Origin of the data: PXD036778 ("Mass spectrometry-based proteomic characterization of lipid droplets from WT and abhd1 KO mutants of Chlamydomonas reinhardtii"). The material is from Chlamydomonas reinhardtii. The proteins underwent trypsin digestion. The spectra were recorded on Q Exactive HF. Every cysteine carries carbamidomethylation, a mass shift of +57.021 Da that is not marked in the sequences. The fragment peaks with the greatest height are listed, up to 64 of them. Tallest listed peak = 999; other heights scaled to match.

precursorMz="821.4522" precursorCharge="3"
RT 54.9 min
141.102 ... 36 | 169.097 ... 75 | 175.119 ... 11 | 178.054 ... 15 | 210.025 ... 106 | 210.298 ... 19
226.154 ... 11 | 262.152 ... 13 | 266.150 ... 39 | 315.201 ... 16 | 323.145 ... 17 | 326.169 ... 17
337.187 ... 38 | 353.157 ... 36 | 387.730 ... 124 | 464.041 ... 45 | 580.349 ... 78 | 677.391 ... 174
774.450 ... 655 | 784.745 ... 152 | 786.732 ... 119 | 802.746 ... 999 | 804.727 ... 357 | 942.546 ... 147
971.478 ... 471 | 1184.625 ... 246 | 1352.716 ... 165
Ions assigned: 315.201 is y3 +PAK, 580.349 is y6 +PPA, 677.391 is y7 +P, 774.450 is y8 +P, 387.730 is y8²⁺, 942.546 is y10 +PA, 169.097 is b2 +PA, 266.150 is b3 +P, 337.187 is b4 +A, 1184.625 is b12, 1352.716 is b14 +PA, 141.102 is a2, 226.154 is int. PK, 326.169 is int. PVE
First choice: PAPAPVEEPKPAPAPAPAPPPPAPAK, 0.90
PTMs: none
Formula: C116H180N28O31
Monoisotopic mass: 2461.3369 Da
Precursor error: -0.9 ppm
Explained intensity: 44%
Backbone bonds with an ion: 10 of 25